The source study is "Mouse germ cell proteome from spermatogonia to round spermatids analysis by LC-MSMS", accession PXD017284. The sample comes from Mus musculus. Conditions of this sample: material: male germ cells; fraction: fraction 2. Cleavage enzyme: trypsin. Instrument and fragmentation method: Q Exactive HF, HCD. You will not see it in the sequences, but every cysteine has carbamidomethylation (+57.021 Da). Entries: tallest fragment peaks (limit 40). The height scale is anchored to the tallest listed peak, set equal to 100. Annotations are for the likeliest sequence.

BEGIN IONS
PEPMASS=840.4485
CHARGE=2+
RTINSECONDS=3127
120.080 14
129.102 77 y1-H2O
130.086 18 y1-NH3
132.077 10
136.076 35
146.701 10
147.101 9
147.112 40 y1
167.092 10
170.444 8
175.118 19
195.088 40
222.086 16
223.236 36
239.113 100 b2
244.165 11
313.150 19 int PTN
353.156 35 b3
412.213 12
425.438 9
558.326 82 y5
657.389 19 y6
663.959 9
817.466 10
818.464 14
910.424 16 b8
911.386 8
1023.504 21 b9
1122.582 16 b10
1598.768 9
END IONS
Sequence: THNLDSELIVPTNVK [90%]
Molecular formula: C73H122N20O25; Calculated monoisotopic mass: 1678.8890 Da; Error: -3.9 ppm; Share of listed intensity explained: 61%; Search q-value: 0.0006; From protein: PH-interacting protein (Phip, Q8VDD9); Position in protein: 1722-1736; Protein's organism: Mus musculus; Precursor neutral mass: 1678.882 Da; Stretches of unproven order: T1-H2, L4-L8, P11-V14